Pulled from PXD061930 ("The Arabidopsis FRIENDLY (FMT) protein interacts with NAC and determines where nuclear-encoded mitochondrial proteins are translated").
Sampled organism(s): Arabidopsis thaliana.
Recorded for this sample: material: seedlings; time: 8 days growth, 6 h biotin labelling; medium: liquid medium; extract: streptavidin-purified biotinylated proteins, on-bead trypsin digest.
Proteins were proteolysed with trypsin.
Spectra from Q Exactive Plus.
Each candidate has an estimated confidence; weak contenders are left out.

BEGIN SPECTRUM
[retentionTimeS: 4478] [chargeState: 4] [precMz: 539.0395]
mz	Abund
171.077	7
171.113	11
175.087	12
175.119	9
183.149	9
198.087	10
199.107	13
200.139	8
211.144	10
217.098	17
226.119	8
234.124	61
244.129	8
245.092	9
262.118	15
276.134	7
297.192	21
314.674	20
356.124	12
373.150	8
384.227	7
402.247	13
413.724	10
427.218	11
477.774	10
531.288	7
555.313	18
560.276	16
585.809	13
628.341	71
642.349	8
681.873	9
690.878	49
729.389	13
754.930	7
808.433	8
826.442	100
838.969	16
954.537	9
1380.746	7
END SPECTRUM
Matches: {"NFQSPAKPLTDKPTPELNR": "99%"}
Modifications: none
Molecular formula: C95H153N27O30
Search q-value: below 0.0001
Protein match: LIM domain-containing protein WLIM2a (WLIN2A, O04193)
Protein positions: 75-93
Ions assigned: 171.113 [int PT-28] | 175.119 [y1] | 183.149 [int PL-28] | 199.107 [int PT] | 200.139 [int AK] | 211.144 [int PL] | 234.124 [a2] | 244.129 [int DK] | 245.092 [b2-17] | 262.118 [b2] | 276.134 [int FQ] | 297.192 [int PAK] | 314.674 [y5^2] | 373.150 [b3-17] | 384.227 [int SPAK] | 402.247 [y3] | 413.724 [y7^2] | 427.218 [b8-17^2] | 477.774 [y8^2] | 531.288 [y4] | 555.313 [int PLTDK] | 585.809 [y10^2] | 628.341 [y5] | 642.349 [y11^2] | 681.873 [y12-18^2] | 690.878 [y12^2] | 729.389 [y6] | 754.930 [y13^2] | 808.433 [y7-18] | 826.442 [y7] | 838.969 [y15^2] | 954.537 [y8] | 1380.746 [y12]